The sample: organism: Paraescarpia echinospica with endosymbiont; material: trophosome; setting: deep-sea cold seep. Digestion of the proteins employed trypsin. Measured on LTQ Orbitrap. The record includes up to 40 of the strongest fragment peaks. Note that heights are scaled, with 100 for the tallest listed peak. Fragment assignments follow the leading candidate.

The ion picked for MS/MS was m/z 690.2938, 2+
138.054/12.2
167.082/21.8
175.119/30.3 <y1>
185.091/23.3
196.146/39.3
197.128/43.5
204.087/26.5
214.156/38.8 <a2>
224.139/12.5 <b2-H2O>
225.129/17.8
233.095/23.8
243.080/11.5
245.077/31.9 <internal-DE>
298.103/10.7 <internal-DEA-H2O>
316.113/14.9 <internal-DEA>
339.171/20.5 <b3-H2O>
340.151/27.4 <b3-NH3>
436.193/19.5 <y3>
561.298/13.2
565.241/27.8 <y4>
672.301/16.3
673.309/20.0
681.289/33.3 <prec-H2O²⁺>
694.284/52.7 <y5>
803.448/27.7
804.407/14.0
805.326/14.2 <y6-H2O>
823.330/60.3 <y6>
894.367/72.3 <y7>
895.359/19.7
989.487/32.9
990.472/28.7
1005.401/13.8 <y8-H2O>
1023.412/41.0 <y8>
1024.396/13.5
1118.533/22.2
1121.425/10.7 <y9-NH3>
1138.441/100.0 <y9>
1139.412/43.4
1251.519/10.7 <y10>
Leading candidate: QLDEAEEEC(+57.02)TR [99%]
PTMs: carbamidomethylation on C9; Elemental formula: C53H86N16O25S; Backbone bonds with an ion: 9 of 10; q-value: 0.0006; Measured neutral mass: 1378.573 Da